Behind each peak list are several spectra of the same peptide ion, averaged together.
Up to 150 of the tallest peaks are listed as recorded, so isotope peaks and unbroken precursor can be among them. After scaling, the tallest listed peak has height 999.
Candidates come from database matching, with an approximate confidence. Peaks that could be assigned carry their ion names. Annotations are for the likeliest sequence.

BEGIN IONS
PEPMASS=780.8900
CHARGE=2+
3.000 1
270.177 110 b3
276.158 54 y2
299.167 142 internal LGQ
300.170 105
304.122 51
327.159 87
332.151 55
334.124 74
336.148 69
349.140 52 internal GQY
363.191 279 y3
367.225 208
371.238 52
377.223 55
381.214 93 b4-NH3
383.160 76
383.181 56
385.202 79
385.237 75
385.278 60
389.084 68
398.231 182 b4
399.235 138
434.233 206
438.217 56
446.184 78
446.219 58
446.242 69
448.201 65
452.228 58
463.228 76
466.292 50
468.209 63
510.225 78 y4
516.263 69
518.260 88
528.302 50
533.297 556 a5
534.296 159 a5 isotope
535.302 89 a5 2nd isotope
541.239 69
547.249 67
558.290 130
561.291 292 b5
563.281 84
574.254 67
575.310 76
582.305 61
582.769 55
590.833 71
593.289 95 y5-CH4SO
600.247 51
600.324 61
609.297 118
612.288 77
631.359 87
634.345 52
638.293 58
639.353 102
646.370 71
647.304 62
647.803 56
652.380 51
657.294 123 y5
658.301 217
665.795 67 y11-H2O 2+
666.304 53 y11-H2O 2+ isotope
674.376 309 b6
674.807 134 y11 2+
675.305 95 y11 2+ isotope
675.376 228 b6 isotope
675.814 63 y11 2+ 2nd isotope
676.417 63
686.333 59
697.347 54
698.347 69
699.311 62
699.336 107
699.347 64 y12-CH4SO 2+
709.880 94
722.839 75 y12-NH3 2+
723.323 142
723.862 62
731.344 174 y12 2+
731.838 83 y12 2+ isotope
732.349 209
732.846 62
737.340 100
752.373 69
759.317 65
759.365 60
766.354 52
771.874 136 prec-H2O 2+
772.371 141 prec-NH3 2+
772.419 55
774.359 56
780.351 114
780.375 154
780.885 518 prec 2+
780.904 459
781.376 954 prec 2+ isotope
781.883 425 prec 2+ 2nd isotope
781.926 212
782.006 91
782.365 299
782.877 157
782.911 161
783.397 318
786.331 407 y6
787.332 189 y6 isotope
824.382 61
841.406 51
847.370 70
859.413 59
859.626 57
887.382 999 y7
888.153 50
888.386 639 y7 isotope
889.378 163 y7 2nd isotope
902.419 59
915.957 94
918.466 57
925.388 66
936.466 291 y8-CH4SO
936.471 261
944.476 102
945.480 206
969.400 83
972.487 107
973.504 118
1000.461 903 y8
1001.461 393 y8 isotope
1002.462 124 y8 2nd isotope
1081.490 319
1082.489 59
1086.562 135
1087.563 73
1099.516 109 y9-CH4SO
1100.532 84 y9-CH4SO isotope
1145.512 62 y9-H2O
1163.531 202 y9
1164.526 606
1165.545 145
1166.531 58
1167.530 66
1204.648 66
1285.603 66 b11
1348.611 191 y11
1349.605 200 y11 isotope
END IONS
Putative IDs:
1. VLGQYLTEFM(+15.99)STR	99%
Monoisotopic mass: 1559.7654 Da

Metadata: The origin of the sample is Zea mays. Fragmentation was done with CID.